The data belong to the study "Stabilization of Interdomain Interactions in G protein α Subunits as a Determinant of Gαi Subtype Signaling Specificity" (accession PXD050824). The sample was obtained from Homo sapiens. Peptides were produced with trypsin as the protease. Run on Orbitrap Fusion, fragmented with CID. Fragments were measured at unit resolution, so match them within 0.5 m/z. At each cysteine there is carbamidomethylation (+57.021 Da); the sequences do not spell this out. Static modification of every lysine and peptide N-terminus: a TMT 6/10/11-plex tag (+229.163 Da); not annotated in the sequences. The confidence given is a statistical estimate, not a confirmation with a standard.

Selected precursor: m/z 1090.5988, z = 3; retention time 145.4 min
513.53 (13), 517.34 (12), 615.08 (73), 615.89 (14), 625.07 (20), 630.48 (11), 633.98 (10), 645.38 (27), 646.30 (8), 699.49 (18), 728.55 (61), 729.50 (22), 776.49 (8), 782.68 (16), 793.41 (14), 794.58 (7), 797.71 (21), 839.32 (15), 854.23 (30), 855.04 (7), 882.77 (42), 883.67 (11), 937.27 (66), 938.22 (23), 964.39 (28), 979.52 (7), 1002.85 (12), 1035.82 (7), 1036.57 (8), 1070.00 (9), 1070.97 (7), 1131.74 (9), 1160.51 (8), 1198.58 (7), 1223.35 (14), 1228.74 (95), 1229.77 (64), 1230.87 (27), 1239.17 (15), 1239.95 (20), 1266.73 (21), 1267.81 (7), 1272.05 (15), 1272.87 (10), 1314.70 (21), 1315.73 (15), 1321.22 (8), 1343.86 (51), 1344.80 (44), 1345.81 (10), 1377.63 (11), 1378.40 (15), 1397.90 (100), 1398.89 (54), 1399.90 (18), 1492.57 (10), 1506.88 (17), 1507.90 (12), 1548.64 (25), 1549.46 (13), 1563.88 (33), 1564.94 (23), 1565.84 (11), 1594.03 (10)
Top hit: GLLSQPGPSSLMPVLGYDPPQLYLTQLR (prob. 99%)
Modifications: only the fixed ones
Chemical formula: C147[13C]4H242N35[15N]O42S
Calculated monoisotopic mass: 3268.7733 Da
Error: +0.4 ppm
Share of listed intensity explained: 78%
Bond coverage: 17 of 27
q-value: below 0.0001
From protein: Nucleolar protein 6 (NOL6, Q9H6R4)
Residues: 1036-1063
Taxon: Homo sapiens
Observed mass: 3268.775 Da
Fragment annotation: 517.34 y(4), 630.48 y(5), 793.41 y(6), 1131.74 y(9), 1228.74 y(10), 615.08 y(10)(2+), 1343.86 y(11), 1506.88 y(12), 1563.88 y(13), 782.68 y(13)(2+), 839.32 y(14)(2+), 937.27 y(16)(2+), 1002.85 y(17)(2+), 1223.35 y(22)(2+), 1272.05 y(23)(2+), 1492.57 y(27)(2+), 513.53 b(3), 728.55 b(5), 979.52 b(8), 1266.73 b(11), 633.98 b(11)(2+), 1397.90 b(12), 699.49 b(12)(2+), 1594.03 b(14), 797.71 b(14)(2+), 854.23 b(15)(2+), 882.77 b(16)(2+), 964.39 b(17)(2+), 1239.17 b(22)(2+), 1377.63 b(24)(2+), 1548.64 b(27)(2+), 776.49 y(6)-NH3, 729.50 b(5) isotope, 794.58 y(6) isotope, 1229.77 y(10) isotope, 1267.81 b(11) isotope, 1344.80 y(11) isotope, 1398.89 b(12) isotope, 1507.90 y(12) isotope, 1564.94 y(13) isotope